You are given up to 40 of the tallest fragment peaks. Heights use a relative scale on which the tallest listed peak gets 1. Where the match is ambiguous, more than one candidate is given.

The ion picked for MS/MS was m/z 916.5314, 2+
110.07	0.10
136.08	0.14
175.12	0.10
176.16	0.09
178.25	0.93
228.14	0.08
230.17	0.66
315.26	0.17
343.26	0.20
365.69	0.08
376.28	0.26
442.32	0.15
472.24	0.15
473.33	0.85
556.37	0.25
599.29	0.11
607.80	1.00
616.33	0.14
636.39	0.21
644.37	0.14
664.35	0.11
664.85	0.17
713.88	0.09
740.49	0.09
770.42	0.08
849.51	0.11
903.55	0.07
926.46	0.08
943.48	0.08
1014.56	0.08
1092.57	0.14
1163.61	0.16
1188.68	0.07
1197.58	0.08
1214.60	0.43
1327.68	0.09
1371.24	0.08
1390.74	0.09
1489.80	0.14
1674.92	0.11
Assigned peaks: 136.08 is imm(Y) | 175.12 is y1 | 230.17 is tag ion | 315.26 is a1 | 343.26 is b1 | 442.32 is b2 | 556.37 is b3 | 644.37 is y6 | 740.49 is b5 | 903.55 is b6 | 1092.57 is y10 | 1163.61 is y11 | 1390.74 is y13 | 1489.80 is y14
Candidate: [+229.1629]-LVNIAYVGEGEVLAR
Probability correct: 0.99
Also possible: -
Modifications: a TMT 6/10/11-plex tag on the N-terminus
Molecular formula: C80[13C]4H139N20[15N]O24
Theoretical neutral mass: 1831.0406 Da
Error: +4.2 ppm
Backbone bonds with an ion: 8 of 14
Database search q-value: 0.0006
Source protein: Metal dependent phosphohydrolase (Dhaf_3336, B8G2K4)
Residues: 3-17
Species: Desulfitobacterium hafniense
Precursor neutral mass: 1831.048 Da
Order not shown by the fragments: V7-E9, G10-A14

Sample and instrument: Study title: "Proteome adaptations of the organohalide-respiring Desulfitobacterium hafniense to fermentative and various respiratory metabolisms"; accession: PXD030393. The sample comes from Desulfitobacterium hafniense DCB-2. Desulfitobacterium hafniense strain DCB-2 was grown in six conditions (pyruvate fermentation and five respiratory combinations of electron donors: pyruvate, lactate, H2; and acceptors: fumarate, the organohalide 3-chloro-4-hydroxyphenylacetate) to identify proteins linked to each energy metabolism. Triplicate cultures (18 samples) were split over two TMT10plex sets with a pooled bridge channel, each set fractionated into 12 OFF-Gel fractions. Conditions of this sample: strain: DCB-2; material: cells; extract: OFF-Gel peptide fraction; fraction: 02. The digestion used trypsin. Tandem mass spectra were obtained on Orbitrap Fusion Lumos by means of HCD fragmentation.